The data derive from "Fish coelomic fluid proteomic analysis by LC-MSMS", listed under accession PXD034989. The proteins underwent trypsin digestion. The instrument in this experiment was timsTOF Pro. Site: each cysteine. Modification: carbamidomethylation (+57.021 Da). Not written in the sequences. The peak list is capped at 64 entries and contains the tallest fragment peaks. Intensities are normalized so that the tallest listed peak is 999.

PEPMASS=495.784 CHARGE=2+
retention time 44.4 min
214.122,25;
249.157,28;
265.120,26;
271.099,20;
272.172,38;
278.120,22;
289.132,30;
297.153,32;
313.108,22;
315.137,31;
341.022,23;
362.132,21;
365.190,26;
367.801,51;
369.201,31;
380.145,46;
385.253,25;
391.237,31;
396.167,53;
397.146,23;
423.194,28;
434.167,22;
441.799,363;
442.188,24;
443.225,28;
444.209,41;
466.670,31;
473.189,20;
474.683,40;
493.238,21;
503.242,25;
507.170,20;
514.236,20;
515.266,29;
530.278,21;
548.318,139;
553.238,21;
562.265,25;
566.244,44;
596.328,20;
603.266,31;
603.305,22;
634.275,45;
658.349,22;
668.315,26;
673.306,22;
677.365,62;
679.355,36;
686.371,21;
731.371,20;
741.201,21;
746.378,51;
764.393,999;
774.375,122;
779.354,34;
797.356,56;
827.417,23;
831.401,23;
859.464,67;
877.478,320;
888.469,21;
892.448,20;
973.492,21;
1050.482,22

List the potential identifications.
ILSEYIPR (near certain)

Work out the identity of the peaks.
272.172  y2
362.132  internal SEY-H2O
380.145  internal SEY
385.253  y3
548.318  y4
677.365  y5
746.378  y6-H2O
764.393  y6
859.464  y7-H2O
877.478  y7